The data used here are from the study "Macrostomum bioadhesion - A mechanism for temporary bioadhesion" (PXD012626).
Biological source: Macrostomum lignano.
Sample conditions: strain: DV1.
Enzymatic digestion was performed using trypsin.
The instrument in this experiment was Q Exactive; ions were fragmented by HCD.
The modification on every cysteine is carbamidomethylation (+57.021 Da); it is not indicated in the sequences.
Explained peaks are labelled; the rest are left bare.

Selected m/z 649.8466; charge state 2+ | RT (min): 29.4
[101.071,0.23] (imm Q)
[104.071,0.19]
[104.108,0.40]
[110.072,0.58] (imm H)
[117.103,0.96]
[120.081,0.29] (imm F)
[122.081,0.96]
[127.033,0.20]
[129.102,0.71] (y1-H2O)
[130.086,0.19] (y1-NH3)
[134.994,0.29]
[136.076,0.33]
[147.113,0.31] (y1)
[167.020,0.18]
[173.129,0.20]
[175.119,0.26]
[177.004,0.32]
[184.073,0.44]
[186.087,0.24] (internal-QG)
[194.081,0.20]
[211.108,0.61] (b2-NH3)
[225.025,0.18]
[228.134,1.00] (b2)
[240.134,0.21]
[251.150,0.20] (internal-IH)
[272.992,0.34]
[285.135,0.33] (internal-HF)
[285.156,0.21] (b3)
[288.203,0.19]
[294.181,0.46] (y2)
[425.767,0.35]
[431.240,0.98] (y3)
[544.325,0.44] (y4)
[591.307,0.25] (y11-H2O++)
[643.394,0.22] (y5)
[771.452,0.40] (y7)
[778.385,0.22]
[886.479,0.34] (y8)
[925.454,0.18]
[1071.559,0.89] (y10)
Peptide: VQGQDGAVIHFK
Confidence: very high
Other possibilities: n/a
Chemical formula: C58H91N17O17
Monoisotopic mass: 1297.6779 Da
Precursor mass error: +0.6 ppm
Residues whose order the peaks leave open: V1-Q2, G6-A7